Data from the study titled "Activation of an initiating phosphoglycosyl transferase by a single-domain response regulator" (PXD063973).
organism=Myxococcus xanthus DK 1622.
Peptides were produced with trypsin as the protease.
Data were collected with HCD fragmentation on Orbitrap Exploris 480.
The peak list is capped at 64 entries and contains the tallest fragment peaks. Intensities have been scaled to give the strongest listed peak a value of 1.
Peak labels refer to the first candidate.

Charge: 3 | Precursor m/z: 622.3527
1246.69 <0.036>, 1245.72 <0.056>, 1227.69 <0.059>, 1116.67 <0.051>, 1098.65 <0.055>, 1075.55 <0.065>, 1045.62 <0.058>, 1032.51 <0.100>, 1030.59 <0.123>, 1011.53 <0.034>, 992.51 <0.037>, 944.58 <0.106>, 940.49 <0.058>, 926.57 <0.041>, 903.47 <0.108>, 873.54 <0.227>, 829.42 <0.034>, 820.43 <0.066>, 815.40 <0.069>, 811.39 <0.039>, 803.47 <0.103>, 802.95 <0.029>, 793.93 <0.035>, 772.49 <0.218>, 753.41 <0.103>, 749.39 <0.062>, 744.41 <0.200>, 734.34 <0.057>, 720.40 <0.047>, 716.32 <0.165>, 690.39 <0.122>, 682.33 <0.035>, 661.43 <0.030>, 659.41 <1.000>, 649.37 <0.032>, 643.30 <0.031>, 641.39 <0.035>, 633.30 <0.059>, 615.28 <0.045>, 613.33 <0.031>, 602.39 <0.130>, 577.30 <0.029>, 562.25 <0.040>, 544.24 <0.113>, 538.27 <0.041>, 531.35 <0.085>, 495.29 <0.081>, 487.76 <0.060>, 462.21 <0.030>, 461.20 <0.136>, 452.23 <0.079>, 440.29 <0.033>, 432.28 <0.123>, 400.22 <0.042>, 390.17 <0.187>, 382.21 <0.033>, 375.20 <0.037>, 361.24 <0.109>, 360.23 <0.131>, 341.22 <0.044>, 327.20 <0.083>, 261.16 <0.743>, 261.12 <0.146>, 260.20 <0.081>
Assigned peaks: {"y2+": 260.20, "internal PY": 261.12, "b2+": 261.16, "internal LGAV": 341.22, "b3+": 360.23, "y3+": 361.24, "internal PYE": 390.17, "y4+": 432.28, "internal PYEA": 461.20, "y5+": 531.35, "internal PYEAT": 562.25, "y6+": 602.39, "y7-H2O+": 641.39, "y7+": 659.41, "y15-H2O++": 744.41, "b6+": 749.39, "y15++": 753.41, "y8+": 772.49, "y16++": 802.95, "b7+": 820.43, "y9+": 873.54, "y10-H2O+": 926.57, "y10+": 944.58, "b9+": 992.51, "y11+": 1045.62, "b10-H2O+": 1075.55, "y12-H2O+": 1098.65, "y12+": 1116.67, "y13-H2O+": 1227.69, "y13+": 1245.72}
Interpretation: IFVPYEATATLGAVATLK
Est. probability: 99%
Next best: nothing close
Error: +0.9 ppm | Explained intensity: 68% | Bonds covered: 14 of 17 | Protein: Protein QmcA (MXAN_3984, Q1D5A9) | Order not fixed by the main ion series: I1-F2, P4-Y5, L17-K18
Probable second peptide in the scan: LVNLILMDAIK, 2+, precursor 621.88. Ions: b3+ 327.20, y5+ 577.30, y6+ 690.39, y7+ 803.47